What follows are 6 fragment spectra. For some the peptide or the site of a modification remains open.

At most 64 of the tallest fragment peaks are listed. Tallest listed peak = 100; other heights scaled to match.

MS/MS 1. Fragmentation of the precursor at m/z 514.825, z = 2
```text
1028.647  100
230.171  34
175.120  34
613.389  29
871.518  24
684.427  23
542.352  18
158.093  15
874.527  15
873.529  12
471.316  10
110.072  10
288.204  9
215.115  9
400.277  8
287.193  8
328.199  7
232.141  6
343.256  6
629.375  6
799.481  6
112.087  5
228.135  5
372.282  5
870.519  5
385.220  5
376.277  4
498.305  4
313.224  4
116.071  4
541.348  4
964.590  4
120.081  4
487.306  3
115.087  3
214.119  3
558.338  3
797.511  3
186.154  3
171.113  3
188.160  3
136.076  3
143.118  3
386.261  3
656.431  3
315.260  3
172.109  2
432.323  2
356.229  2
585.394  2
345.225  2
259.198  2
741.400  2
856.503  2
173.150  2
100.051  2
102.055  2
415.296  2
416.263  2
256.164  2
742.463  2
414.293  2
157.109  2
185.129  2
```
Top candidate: (tmt)-LGAAAAGLR
Probability correct: 0.99
Identified fragments:
* 175.120 = y1
* 288.204 = y2
* 345.225 = y3
* 416.263 = y4
* 558.338 = y6
* 629.375 = y7
* 343.256 = b1
* 400.277 = b2
* 471.316 = b3
* 542.352 = b4
* 613.389 = b5
* 684.427 = b6
* 157.109 = y1-H2O
* 158.093 = y1-NH3
* 328.199 = y3-NH3
* 315.260 = a1
* 372.282 = a2
* 585.394 = a5
* 656.431 = a6
* 1028.647 = precursor
* 214.119 = internal-AAA
* 112.087 = immonium R-NH3
* 230.171 = tag ion

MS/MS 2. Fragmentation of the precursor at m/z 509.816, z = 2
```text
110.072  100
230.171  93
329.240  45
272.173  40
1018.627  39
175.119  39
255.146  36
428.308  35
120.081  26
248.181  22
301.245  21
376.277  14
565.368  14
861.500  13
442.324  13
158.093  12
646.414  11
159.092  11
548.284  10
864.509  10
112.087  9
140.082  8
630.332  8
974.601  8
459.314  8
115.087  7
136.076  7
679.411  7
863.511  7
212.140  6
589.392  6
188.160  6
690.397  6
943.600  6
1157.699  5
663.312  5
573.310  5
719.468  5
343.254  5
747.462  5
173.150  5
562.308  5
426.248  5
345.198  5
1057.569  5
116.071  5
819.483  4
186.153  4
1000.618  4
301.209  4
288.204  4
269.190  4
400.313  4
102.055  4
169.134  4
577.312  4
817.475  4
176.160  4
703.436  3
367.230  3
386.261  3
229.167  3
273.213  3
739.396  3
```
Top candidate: (tmt)-VIFGTPR
Probability correct: 0.75
Identified fragments:
* 175.119 = y1
* 272.173 = y2
* 577.312 = y5
* 690.397 = y6
* 329.240 = b1
* 442.324 = b2
* 589.392 = b3
* 646.414 = b4
* 747.462 = b5
* 158.093 = y1-NH3
* 255.146 = y2-NH3
* 301.245 = a1
* 719.468 = a5
* 1018.627 = precursor
* 112.087 = immonium R-NH3
* 120.081 = immonium F
* 230.171 = tag ion

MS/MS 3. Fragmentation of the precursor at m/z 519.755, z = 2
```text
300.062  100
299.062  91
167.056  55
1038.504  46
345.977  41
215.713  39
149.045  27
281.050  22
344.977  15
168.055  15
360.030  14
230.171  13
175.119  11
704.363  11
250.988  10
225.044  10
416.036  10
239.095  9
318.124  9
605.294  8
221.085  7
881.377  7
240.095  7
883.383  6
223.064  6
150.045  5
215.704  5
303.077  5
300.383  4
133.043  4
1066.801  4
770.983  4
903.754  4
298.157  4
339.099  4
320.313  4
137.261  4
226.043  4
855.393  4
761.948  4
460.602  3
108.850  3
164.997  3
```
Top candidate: no confident match

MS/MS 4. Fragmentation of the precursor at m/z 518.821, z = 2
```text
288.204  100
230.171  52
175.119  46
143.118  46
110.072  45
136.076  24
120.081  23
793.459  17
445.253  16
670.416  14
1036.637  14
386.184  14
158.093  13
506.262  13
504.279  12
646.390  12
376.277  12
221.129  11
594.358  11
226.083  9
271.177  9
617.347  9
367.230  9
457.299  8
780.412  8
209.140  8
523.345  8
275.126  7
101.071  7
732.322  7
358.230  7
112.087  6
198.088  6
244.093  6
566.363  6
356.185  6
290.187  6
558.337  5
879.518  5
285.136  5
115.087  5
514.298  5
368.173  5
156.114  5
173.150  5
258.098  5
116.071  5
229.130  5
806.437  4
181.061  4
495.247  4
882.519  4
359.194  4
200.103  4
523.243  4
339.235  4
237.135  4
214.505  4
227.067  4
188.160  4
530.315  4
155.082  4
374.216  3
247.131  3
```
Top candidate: unknown

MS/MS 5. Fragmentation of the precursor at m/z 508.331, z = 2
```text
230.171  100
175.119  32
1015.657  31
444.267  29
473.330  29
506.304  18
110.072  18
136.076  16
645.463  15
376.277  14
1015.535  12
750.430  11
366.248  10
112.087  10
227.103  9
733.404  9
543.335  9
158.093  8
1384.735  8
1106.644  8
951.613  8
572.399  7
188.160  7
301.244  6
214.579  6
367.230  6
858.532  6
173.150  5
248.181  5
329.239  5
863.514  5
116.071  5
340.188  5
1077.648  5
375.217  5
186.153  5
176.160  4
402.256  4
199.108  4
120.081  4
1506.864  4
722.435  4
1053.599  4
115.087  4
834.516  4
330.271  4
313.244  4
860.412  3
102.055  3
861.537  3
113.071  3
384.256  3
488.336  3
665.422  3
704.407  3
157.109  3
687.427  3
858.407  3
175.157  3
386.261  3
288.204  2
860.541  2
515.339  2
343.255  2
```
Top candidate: no peptide assigned

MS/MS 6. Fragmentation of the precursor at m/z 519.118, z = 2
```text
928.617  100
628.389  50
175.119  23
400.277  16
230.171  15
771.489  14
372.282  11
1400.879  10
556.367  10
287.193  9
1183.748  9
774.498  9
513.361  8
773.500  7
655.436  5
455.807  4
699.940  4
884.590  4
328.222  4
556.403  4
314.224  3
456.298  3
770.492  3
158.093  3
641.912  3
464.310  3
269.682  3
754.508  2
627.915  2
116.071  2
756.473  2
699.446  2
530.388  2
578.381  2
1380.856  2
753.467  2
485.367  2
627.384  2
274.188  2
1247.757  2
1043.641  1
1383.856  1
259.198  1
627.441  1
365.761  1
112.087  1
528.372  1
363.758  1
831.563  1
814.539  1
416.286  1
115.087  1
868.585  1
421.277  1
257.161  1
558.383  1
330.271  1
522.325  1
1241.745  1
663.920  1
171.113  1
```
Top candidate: no reliable match

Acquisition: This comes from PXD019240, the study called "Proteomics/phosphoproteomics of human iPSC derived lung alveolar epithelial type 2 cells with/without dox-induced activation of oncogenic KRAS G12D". The sample originates from Homo sapiens. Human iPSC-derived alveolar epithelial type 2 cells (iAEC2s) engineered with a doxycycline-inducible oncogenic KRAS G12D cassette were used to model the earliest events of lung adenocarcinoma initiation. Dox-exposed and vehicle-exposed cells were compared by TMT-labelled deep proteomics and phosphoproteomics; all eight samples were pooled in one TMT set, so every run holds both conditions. Sample conditions: strain: iPSC line with NKX2-1 GFP and SFTPC tdTomato reporters; material: iPSC-derived alveolar epithelial type 2 cells; genotype: doxycycline-inducible KRAS G12D in AAVS1; extract: whole proteome; tmt mix: doxycycline vs vehicle. Protein digestion was performed with trypsin. Instrument = Q Exactive HF-X. Note that fragments of known charge are reported as if singly charged.